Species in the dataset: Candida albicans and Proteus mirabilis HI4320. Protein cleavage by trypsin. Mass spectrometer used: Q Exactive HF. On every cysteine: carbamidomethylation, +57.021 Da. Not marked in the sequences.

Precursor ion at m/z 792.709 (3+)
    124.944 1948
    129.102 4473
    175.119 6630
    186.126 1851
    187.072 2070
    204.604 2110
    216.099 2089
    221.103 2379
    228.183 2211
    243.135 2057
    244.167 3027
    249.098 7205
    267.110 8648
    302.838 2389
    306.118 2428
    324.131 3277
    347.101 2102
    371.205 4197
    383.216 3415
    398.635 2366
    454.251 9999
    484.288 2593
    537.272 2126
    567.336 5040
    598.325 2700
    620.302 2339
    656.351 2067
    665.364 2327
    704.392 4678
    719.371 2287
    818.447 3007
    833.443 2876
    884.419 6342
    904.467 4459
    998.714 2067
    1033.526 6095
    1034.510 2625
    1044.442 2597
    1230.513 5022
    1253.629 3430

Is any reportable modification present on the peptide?
No modifications to list.

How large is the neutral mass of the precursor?
The expression (m/z − 1.00728) × 3 evaluates to 2375.105 Da.

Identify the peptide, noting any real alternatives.
RVDLNGNDCGELEAEHIAHAR
Probability: 99%
Also possible: none

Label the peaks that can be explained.
- y1, 175.12
- int. GE, 187.07
- a2, 228.18
- int. EL, 243.14
- int. EH-H2O, 249.10
- int. EH, 267.11
- int. CGE, 347.10
- b3, 371.21
- y3, 383.22
- y4, 454.25
- b4, 484.29
- y5, 567.34
- b5, 598.33
- y6, 704.39
- y7, 833.44
- b8, 884.42
- y8, 904.47
- y9, 1033.53
- b9, 1044.44
- b11, 1230.51

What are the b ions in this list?
b3, b4, b5, b8, b9 and b11.

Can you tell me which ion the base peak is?
The signal at m/z 454.251 is annotated y4: the last 4 residues (AHAR), charge 1+.

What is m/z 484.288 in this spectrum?
The signal at m/z 484.288 is annotated b4: the first 4 residues (RVDL), charge 1+.